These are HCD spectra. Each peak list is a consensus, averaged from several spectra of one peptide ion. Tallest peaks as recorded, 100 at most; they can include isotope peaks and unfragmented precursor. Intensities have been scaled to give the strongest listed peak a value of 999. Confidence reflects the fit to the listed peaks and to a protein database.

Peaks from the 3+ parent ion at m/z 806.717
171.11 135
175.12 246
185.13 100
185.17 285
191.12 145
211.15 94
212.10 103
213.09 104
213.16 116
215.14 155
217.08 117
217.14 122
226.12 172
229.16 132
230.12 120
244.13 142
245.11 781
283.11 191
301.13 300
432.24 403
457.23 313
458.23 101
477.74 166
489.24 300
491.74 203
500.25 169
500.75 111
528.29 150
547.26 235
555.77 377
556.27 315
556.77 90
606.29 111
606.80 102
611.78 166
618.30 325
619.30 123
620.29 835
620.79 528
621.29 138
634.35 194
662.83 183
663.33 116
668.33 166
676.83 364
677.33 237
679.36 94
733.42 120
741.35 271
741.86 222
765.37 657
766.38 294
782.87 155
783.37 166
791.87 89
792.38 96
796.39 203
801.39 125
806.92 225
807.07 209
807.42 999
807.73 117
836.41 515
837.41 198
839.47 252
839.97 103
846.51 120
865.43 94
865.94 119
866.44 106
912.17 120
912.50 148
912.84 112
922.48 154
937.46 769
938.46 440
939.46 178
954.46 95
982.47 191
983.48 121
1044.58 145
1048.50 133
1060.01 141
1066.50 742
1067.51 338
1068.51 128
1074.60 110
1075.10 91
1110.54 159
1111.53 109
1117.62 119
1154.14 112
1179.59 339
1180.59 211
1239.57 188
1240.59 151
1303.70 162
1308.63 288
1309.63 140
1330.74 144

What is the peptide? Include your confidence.
YHRPQNWQELETAFADAWR [near certain]

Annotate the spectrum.
620.29 = b9++, 937.46 = y8, 1066.50 = y9, 765.37 = y6, 620.79 = b9++ isotope, 836.41 = y7, 938.46 = y8 isotope, 432.24 = y3, 555.77 = b8++, 676.83 = b10++, 1179.59 = y10, 1067.51 = y9 isotope, 618.30 = y5, 556.27 = b8++ isotope, 457.23 = b3, 301.13 = b2, 766.38 = y6 isotope, 1308.63 = y11, 741.35 = b11++, 175.12 = y1, 677.33 = b10++ isotope, 547.26 = y4, 741.86 = b11++ isotope, 1180.59 = y10 isotope, 491.74 = b7++, 796.39 = b6, 837.41 = y7 isotope, 982.47 = b7, 1239.57 = b9, 939.46 = y8 2nd isotope, 226.12 = PQ internal, 783.37 = b12-NH3++, 611.78 = b9-NH3++, 1110.54 = b8, 782.87 = b12-H2O++, 1240.59 = b9 isotope, 1309.63 = y11 isotope, 621.29 = b9++ 2nd isotope, 1048.50 = y9-H2O, 1068.51 = y9 2nd isotope, 619.30 = y5 isotope, 983.48 = b7 isotope, 1111.53 = b8 isotope, 458.23 = b3 isotope, 792.38 = b12++ isotope, 954.46 = a7, 556.77 = b8++ 2nd isotope, 791.87 = b12++